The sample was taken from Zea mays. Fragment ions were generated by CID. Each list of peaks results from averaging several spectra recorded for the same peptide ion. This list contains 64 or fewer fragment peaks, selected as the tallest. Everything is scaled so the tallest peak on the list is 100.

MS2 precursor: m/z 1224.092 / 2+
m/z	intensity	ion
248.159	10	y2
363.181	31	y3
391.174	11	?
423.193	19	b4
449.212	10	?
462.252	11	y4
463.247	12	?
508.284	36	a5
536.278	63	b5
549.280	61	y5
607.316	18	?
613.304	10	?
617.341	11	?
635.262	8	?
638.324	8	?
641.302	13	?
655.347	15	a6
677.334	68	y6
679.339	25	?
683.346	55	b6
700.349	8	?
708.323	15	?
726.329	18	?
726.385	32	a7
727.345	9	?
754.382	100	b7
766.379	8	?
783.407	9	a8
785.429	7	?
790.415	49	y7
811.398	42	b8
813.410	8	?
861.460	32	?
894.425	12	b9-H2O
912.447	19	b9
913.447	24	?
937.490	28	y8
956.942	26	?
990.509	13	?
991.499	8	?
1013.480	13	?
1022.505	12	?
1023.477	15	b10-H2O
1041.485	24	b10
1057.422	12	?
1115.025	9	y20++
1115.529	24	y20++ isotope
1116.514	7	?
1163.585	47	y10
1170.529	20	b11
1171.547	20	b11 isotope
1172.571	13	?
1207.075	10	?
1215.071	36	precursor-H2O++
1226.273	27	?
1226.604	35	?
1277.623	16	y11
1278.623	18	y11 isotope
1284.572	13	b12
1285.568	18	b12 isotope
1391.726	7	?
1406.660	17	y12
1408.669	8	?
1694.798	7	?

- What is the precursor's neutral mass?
  Taking the proton mass 1.00728 off the m/z and then multiplying by 2 gives 2446.169 Da.

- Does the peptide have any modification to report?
  Modifications to report: none.

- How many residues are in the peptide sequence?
  It contains 22 residues.

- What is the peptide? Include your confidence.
  AFFGIFAGTEENPEFIQSVDTK
Conf.: 0.99

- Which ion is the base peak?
  The peak at m/z 754.382 is b7: the first 7 residues (AFFGIFA), charge 1+.